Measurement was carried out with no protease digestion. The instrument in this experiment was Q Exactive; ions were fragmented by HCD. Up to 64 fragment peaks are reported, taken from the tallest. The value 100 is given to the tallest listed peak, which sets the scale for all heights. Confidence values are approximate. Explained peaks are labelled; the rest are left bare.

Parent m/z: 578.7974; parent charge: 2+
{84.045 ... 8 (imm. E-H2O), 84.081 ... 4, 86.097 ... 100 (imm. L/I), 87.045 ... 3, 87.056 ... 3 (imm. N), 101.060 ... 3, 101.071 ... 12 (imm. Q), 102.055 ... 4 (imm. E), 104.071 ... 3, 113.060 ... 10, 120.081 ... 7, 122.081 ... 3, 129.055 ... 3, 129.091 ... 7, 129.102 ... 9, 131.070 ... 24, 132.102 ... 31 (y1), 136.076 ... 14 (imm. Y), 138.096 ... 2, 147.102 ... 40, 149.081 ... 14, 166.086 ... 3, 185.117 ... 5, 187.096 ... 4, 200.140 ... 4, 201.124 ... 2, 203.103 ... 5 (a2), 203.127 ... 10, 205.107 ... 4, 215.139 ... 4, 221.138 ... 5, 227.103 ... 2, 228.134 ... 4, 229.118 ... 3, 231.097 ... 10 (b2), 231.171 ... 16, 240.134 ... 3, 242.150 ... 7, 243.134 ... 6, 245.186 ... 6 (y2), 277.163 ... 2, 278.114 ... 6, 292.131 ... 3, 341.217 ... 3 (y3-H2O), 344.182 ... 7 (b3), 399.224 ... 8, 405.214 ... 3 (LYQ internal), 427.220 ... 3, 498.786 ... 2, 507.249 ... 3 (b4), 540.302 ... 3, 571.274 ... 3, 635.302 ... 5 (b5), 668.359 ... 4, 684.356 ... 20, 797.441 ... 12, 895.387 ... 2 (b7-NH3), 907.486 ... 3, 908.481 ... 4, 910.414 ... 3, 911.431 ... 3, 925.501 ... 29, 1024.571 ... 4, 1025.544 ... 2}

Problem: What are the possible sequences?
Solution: TELYQYNIL
Estimated probability: 0.99
Not ruled out: none
Apparently also in the isolation window: KEPESILQVL (2+, m/z 578.34): 231.171 y2, 571.274 b5, 684.356 b6, 797.441 b7, 925.501 b8, 1024.571 b9